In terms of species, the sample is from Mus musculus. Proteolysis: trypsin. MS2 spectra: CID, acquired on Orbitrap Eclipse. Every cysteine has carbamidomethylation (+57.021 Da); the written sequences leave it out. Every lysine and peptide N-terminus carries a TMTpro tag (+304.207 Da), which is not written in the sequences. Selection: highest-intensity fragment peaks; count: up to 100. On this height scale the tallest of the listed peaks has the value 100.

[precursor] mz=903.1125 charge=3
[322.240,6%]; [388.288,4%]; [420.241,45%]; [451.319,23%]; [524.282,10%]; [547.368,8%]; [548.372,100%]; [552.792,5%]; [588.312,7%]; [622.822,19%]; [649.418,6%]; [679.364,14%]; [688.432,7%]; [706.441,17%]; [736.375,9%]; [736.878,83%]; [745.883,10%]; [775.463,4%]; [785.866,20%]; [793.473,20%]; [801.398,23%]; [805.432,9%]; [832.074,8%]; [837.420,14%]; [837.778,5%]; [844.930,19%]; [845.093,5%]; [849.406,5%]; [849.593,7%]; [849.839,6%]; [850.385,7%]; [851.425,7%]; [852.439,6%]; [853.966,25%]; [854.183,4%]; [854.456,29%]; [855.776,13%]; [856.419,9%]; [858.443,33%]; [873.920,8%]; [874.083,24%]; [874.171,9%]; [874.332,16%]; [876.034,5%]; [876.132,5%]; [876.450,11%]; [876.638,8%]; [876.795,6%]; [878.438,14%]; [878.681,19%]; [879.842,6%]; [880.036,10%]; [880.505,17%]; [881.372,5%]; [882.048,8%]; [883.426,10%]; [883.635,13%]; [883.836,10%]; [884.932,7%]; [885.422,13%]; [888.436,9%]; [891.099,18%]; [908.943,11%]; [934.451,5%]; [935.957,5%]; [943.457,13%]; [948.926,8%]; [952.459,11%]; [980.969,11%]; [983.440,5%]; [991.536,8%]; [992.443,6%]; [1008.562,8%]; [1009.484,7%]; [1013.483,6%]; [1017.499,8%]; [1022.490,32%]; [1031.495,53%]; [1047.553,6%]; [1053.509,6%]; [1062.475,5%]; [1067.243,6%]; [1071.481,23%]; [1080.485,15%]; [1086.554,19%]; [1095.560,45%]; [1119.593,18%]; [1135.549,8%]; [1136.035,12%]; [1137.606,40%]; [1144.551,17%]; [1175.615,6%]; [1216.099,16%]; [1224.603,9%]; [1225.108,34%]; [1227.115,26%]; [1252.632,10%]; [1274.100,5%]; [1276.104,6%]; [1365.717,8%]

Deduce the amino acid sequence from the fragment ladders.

Precursor neutral mass is 2706.316 Da (m/z 903.1125, charge state 3+).

In the y series, reading runs from the C-terminus and begins at water plus a proton (19.018):
y1 451.319: +432.301 = K(+304.21)
y2 548.372: +97.053 = P
y3 649.418: +101.046 = T
y4 706.441: +57.023 = G
y5 793.473: +87.032 = S
y6 880.505: +87.032 = S
y7 1008.562: +128.057 = Q
y8 1137.606: +129.044 = E
y9 1252.632: +115.026 = D
y10 1365.717: +113.085 = L/I
MH+ - last y ion: 1341.61 = a stretch of undetermined residues

The b series goes from the N-terminus, and its starting value is a proton (1.007):
b1 420.241: +419.234 = D with the terminal +304.21
b3 736.375: +316.134 = a gap, perhaps C(+57.02) + R
b4 837.420: +101.045 = T
b6 1047.553: +210.133 = a gap, perhaps L/I + P
b 1175.615: +128.062 = a gap, perhaps Q, or A + G

Between the cleavages of b 1175.615 and y 1365.717, by the precursor mass: 167.00 = S(+79.97)

Together the steps give D<316.134>T<210.133><128.062>S[+79.9663]LDEQSSGTPK, with each open stretch written as its mass. I and L are not distinguished.

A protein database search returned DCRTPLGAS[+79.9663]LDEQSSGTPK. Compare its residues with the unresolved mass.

316.134 = C[+57.0215]R (calculated 316.132)
210.133 = PL (calculated 210.137)
128.062 = GA (calculated 128.059)
Calculated mass 2706.318 Da; observed 2706.316 Da.

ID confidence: confident
Assigned peaks: b1 at 420.241 | y1 at 451.319 | b6²⁺ at 524.282 | y2 at 548.372 | b7²⁺ at 552.792 | b8²⁺ at 588.312 | b9-H3PO4²⁺ at 622.822 | y3 at 649.418 | b10-H3PO4²⁺ at 679.364 | y4-H2O at 688.432 | y4 at 706.441 | b3 at 736.375 | b11-H3PO4²⁺ at 736.878 | y5-H2O at 775.463 | b11²⁺ at 785.866 | y5 at 793.473 | b12-H3PO4²⁺ at 801.398 | b4 at 837.420 | b12²⁺ at 850.385 | y6 at 880.505 | b14-H3PO4²⁺ at 908.943 | y15²⁺ at 935.957 | b14-H2O²⁺ at 948.926 | b15-H3PO4²⁺ at 952.459 | b16-H3PO4²⁺ at 980.969 | y7-NH3 at 991.536 | b15-H2O²⁺ at 992.443 | y7 at 1008.562 | b17-H3PO4²⁺ at 1031.495 | b6 at 1047.553 | b17-H2O²⁺ at 1071.481 | b17²⁺ at 1080.485 | y18-H3PO4²⁺ at 1095.560 | y8-H2O at 1119.593 | y18-H2O²⁺ at 1135.549 | y18-NH3²⁺ at 1136.035 | y8 at 1137.606 | y18²⁺ at 1144.551 | b8 at 1175.615 | y9 at 1252.632 | y10 at 1365.717